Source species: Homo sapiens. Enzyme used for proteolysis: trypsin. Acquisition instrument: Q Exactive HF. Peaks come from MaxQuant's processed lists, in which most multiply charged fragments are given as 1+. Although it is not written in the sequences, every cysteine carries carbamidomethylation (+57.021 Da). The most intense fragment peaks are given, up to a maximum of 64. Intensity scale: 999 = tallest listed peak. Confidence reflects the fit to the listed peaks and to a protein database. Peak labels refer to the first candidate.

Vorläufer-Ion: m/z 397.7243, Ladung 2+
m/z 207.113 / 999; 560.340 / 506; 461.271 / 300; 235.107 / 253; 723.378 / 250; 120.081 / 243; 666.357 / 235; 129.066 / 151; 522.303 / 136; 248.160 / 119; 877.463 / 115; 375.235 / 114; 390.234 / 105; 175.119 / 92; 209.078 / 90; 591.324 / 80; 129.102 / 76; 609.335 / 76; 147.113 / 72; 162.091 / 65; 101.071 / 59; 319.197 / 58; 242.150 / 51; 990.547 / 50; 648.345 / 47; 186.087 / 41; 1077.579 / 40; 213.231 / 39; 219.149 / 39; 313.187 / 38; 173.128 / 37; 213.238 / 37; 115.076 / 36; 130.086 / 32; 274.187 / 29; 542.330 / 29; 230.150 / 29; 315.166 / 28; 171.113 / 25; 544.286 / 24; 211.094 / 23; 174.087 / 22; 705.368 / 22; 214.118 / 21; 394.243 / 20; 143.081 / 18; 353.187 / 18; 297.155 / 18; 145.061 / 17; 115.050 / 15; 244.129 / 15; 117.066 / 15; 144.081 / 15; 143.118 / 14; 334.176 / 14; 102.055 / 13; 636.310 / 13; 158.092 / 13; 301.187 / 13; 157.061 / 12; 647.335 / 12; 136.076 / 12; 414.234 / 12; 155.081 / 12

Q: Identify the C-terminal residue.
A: Lysine, symbol K.

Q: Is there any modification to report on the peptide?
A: No, there is none to report.

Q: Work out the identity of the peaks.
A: y1 (147.113) | y2 (248.160) | y3 (319.197) | y4 (390.234) | y5 (461.271) | y6 (560.340) | b2 (235.107) | b3 (334.176) | y1-H2O (129.102) | y1-NH3 (130.086) | y2-H2O (230.150) | y3-H2O (301.187) | y6-H2O (542.330) | a2 (207.113) | AA internal (143.081) | VA-CO internal (143.118) | VA internal (171.113) | AAA internal (214.118) | VAA internal (242.150) | AAT internal (244.129) | VAAA internal (313.187) | AAAT internal (315.166) | imm F (120.081)

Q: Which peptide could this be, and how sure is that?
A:
1. SFVAAATK 0.99

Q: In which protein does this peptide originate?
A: Plectin (PLEC, Q15149), residues 757 to 764.

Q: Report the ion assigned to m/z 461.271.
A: Ion: y5. m/z: 461.271. Corresponds to the last 5 residues (AAATK), charge 1+.